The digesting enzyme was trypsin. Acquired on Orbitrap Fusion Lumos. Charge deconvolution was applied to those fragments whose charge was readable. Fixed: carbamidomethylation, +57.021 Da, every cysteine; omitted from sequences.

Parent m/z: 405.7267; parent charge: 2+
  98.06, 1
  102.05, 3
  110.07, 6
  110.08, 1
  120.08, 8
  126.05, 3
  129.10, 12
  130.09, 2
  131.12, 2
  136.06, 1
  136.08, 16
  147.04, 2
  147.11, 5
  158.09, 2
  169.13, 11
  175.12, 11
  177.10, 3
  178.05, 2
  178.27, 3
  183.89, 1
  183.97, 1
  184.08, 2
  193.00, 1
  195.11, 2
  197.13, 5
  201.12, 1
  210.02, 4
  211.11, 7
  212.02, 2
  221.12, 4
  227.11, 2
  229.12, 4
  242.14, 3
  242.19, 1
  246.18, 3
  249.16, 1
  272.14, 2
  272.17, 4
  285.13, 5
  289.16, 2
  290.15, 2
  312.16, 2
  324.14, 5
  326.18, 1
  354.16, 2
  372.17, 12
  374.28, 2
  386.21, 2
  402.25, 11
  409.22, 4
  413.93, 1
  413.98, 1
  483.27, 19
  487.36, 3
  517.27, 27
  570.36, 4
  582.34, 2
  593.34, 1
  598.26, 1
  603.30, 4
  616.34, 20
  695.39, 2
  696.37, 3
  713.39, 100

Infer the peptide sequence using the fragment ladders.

At charge 2+, a precursor m/z of 405.7267 gives a neutral mass of 809.439 Da.

y-ion ladder, read starting at the C-terminus, from H2O plus a proton (19.018):
y1 175.12: +156.10 = R
y2 289.16: +114.04 = N
y3 402.25: +113.09 = L/I
y4 517.27: +115.02 = D
y5 616.34: +99.07 = V
y6 713.39: +97.05 = P
Last y -> MH+ (whole peptide): 97.06 = P

The peptide comes out as PPVDLNR, calculated mass 809.440 Da. The masses do not tell L from I, so that choice is not read from the ladders.

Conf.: almost certain, 99%
Fragment assignments: 158.09 = y1-NH3, 169.13 = int PV-CO, 175.12 = y1, 177.10 = b2-H2O, 195.11 = b2, 197.13 = int PV, 201.12 = int DL-CO, 229.12 = int DL, 289.16 = y2, 312.16 = int PVD, 402.25 = y3, 517.27 = y4, 616.34 = y5, 695.39 = y6-H2O, 696.37 = y6-NH3, 713.39 = y6